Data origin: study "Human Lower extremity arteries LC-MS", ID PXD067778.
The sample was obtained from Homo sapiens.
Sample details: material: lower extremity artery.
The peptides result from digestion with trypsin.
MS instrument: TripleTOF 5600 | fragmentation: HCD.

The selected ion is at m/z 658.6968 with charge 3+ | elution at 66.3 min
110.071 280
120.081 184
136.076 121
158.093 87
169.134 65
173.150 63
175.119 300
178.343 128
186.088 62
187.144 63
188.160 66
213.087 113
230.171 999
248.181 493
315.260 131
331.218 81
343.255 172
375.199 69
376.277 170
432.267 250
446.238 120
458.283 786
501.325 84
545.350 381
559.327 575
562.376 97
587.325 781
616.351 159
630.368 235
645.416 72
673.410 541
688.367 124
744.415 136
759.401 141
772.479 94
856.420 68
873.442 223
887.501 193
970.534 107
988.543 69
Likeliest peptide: [TMT6plex]-TTLQVDTLNAELAAER
Est. probability: 99%
PTMs: a TMT 6/10/11-plex tag on the N-terminus
Molecular formula: C81[13C]4H145N22[15N]O30
Monoisotopic mass: 1973.0632 Da
Mass error: +2.7 ppm
Intensity explained: 51%
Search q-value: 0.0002
Organism: Homo sapiens
Precursor neutral mass: 1973.069 Da
Residues the ladder does not order: A14-E15
Fragment annotation:
ion	m/z
y1	175.12
y3	375.20
y4	446.24
y5	559.33
y6	688.37
y7	759.40
y8	873.44
b1	331.22
b2	432.27
b3	545.35
b4	673.41
b5	772.48
b6	887.50
b7	988.54
y1-NH3	158.09
y8-NH3	856.42
b7-H2O	970.53
a4	645.42
tag ion	230.17